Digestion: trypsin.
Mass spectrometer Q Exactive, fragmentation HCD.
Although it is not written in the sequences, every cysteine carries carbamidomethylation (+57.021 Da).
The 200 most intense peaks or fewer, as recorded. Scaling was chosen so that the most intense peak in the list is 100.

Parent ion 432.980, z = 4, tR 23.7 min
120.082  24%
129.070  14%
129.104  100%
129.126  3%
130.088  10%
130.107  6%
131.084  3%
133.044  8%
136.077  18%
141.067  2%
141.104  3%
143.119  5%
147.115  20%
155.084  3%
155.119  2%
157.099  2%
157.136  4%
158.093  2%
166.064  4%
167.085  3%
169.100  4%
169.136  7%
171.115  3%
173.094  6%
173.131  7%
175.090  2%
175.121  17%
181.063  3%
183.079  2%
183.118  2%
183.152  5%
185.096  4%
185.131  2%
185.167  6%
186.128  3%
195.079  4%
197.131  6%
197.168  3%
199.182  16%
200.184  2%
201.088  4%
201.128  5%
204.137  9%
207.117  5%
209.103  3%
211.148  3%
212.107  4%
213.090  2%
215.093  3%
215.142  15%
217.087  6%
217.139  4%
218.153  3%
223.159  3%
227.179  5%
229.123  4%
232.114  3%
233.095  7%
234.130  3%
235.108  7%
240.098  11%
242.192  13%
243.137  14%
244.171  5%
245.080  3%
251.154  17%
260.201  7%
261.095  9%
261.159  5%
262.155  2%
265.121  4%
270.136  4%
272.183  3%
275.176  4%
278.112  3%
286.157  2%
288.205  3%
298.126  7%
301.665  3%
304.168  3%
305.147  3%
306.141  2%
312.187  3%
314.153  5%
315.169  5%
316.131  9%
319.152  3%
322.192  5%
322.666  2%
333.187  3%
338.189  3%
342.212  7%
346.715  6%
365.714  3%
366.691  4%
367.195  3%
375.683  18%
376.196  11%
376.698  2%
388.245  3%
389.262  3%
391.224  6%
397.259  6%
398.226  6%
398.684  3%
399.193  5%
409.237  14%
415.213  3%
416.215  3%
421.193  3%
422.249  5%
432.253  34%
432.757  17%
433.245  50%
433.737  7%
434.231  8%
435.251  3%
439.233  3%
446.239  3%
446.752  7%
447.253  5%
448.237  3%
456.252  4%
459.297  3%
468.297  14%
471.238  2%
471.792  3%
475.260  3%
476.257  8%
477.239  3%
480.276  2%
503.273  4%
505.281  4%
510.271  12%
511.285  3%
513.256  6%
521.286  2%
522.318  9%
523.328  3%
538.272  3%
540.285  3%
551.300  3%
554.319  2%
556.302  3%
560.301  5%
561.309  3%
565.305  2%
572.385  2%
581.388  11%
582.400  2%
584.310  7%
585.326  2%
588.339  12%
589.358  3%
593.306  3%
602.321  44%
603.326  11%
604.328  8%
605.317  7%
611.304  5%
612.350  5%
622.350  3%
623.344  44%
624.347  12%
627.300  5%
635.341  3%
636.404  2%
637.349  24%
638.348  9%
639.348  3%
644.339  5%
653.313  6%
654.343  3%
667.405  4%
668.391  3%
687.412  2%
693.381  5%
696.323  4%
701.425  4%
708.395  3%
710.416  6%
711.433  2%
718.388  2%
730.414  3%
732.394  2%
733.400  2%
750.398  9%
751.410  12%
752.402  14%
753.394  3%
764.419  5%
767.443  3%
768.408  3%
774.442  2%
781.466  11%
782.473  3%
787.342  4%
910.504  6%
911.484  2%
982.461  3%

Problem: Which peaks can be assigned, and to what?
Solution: 147.115 (y1+), 204.137 (y2+), 602.321 (y6+), 301.665 (y6++), 730.414 (y7+), 365.714 (y7++), 422.249 (y8++), 471.792 (y9++), 251.154 (b2+), 398.226 (b3+), 513.256 (b4+), 627.300 (b5+), 314.153 (b5++), 129.104 (y1-H2O+), 130.088 (y1-NH3+), 186.128 (y2-H2O+), 315.169 (y3-H2O+), 209.103 (y4-NH3++), 584.310 (y6-H2O+), 305.147 (b5-H2O++), 982.461 (b8-NH3+), 223.159 (a2+), 120.082 (immonium F), 133.044 (immonium C(cam)), 130.107 (y1-H2O+ isotope), 603.326 (y6+ isotope), 604.328 (y6+ 2nd isotope)

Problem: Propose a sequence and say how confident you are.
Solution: LHFDNCVLKPATEGK 99%
Probable co-eluting peptide: EQMEAEIAHLK, charge 3, m/z 433.56; its peaks: 260.201 (y2+), 397.259 (y3+), 468.297 (y4+), 581.388 (y5+), 781.466 (y7+)